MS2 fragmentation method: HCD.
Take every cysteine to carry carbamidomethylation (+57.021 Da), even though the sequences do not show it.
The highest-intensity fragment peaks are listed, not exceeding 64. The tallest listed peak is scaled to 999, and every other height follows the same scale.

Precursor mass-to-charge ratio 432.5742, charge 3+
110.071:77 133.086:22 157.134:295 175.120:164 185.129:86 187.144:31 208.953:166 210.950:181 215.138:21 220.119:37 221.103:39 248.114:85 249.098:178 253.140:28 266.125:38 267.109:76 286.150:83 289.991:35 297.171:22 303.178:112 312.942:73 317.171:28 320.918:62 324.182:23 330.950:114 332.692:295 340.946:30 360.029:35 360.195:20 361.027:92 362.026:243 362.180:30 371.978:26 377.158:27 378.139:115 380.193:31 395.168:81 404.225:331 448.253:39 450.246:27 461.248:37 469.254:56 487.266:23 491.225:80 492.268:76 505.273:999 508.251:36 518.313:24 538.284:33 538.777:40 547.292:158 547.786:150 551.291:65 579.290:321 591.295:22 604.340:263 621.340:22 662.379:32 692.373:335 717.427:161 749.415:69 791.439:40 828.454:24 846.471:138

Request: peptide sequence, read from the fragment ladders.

Neutral precursor mass: 1294.701 Da, from m/z 432.5742 at charge 3+.

y ladder from the C-terminus, baseline water + proton = 19.018:
y1 175.120: +156.102 = R
y2 303.178: +128.058 = Q
y3 404.225: +101.047 = T
y4 505.273: +101.048 = T
y5 604.340: +99.067 = V
y6 717.427: +113.087 = L/I
y7 846.471: +129.044 = E
Going from the last y ion to the whole peptide (MH+): 449.24 = an open gap

Reading from the N-terminal end, the b series starts at a proton (1.007):
b2 185.129: +184.122 = perhaps A + L/I (order unknown)
b4 450.246: +265.117 = perhaps H + Q (order unknown)
b5 579.290: +129.044 = E
b6 692.373: +113.083 = L/I
b7 791.439: +99.066 = V

These steps get as far as {184.122}{265.117}ELVTTQR, leaving the gaps open. Read L as L or I.

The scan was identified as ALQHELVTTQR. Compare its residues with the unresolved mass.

AL accounts for the 184.122 gap (calc. 184.121).
QH accounts for the 265.117 gap (calc. 265.117).
The whole peptide comes to 1294.699 Da, against 1294.701 measured.

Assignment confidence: 99%
Fragment ions: 175.120 y1+; 303.178 y2+; 404.225 y3+; 505.273 y4+; 253.140 y4++; 604.340 y5+; 717.427 y6+; 846.471 y7+; 492.268 y8++; 185.129 b2+; 450.246 b4+; 579.290 b5+; 692.373 b6+; 791.439 b7+; 286.150 y2-NH3+; 487.266 y4-H2O+; 828.454 y7-H2O+; 547.292 y9-H2O++; 547.786 y9-NH3++; 157.134 a2+; 551.291 a5+; 249.098 internal-HE-H2O; 266.125 internal-QH; 267.109 internal-HE; 362.180 internal-HEL-H2O; 377.158 internal-QHE-H2O; 380.193 internal-HEL; 395.168 internal-QHE; 508.251 internal-LQHE; 110.071 imm(H)